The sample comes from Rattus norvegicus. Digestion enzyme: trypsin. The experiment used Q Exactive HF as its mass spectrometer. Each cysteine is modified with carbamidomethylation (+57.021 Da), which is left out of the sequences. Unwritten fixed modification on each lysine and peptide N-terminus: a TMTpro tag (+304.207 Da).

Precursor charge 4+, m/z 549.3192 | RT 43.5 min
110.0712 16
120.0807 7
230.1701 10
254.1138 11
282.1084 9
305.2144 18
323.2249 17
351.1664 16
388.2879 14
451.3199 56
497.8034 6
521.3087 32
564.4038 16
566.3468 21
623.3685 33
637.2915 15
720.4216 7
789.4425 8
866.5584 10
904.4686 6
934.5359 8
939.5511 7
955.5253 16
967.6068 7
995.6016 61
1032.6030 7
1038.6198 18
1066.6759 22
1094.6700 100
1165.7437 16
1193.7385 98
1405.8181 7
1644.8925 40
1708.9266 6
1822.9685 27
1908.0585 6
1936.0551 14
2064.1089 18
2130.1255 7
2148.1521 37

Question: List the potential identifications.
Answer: EKEVVPDS[-18.0106]PGDK, probable, 85% or none of these, outside chance, 15%

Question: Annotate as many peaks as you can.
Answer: 451.3199 = y1 +K; 566.3468 = y2 +D; 623.3685 = y3 +G; 720.4216 = y4 +P; 789.4425 = y5 +S[-18.0106]; 904.4686 = y6 +D; 866.5584 = b2 +EK; 995.6016 = b3 +E; 1094.6700 = b4 +V; 1193.7385 = b5 +V; 1405.8181 = b7 +PD; 967.6068 = a3; 1066.6759 = a4; 1165.7437 = a5; 282.1084 = internal PDS[-18.0106]; 305.2144 = whole tag